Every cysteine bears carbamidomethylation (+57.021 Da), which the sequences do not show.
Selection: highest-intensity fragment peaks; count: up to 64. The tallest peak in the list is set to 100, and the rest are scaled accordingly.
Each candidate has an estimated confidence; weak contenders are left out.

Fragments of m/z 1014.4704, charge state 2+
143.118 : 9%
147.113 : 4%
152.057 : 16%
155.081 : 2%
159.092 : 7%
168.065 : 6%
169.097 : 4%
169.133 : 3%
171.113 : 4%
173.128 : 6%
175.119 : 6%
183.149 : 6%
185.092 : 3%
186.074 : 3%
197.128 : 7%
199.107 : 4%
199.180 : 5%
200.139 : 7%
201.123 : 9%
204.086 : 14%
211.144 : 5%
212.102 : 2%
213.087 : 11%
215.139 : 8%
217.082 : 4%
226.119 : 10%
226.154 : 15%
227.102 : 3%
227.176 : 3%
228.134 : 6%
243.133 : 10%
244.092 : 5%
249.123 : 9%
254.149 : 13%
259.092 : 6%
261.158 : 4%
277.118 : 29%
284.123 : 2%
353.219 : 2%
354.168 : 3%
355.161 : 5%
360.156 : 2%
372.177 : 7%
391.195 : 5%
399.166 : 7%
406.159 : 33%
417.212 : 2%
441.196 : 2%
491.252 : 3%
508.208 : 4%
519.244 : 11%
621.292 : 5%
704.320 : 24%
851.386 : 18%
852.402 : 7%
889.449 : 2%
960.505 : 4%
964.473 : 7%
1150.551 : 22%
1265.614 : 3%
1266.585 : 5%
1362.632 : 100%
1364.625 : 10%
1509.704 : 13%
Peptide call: FEELFPDWIFPSESER
ID confidence: 99%
Other contenders: none close
Modifications: none | Theoretical neutral mass: 2026.9313 Da | Mass error: -2.5 ppm | Source protein: Mitogen-activated protein kinase 9 (Mapk9, Q9WTU6) | Location: 271-286 | Protein's organism: Mus musculus
Fragment annotation:
- W immonium, 159.092
- y1, 175.119
- int PS, 185.092
- int PD, 213.087
- int EL-CO, 215.139
- int SE, 217.082
- int EL, 243.133
- a2, 249.123
- int EE, 259.092
- int LF, 261.158
- b2, 277.118
- int EEL-H2O, 354.168
- int FPD, 360.156
- int EEL, 372.177
- y3, 391.195
- int PDW, 399.166
- b3, 406.159
- a4, 491.252
- b4, 519.244
- y6, 704.320
- y7, 851.386
- y8, 964.473
- y9, 1150.551
- y11, 1362.632
- y12, 1509.704

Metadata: In terms of species, the sample is from Mus musculus. Experimental condition: strain: NOD; material: pancreatic islets. Protease for the digest: trypsin. Data acquired on timsTOF. These are deconvoluted peaks, so an ion of higher charge, the precursor included, can appear at its 1+ m/z.